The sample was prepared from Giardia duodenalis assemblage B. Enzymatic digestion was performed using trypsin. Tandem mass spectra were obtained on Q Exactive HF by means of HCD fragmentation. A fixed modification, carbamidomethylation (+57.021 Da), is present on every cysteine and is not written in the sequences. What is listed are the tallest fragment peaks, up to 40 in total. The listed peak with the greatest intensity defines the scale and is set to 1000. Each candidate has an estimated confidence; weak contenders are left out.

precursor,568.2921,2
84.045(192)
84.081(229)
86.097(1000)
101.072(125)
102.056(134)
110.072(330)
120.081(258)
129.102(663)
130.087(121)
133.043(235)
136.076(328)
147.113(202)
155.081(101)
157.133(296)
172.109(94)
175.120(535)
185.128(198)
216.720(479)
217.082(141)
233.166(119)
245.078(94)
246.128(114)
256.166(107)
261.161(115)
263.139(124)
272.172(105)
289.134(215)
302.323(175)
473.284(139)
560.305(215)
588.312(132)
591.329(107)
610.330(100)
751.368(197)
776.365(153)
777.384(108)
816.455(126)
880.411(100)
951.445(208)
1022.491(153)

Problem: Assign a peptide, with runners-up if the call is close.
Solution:
- IAAEYDAQVR, probability 99%

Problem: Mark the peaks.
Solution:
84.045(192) imm(E-H2O)
84.081(229) none
86.097(1000) imm(L/I)
101.072(125) imm(Q)
102.056(134) imm(E)
110.072(330) none
120.081(258) none
129.102(663) none
130.087(121) none
133.043(235) none
136.076(328) imm(Y)
147.113(202) none
155.081(101) none
157.133(296) a2
172.109(94) none
175.120(535) y1
185.128(198) b2
216.720(479) none
217.082(141) none
233.166(119) none
245.078(94) none
246.128(114) none
256.166(107) b3
261.161(115) none
263.139(124) none
272.172(105) none
289.134(215) none
302.323(175) none
473.284(139) y4
560.305(215) none
588.312(132) y5
591.329(107) none
610.330(100) none
751.368(197) y6
776.365(153) none
777.384(108) none
816.455(126) none
880.411(100) y7
951.445(208) y8
1022.491(153) y9

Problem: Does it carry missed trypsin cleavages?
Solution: None.

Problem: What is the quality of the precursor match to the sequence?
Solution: By calculation the m/z is 568.2907, which means an error of +2.4 ppm.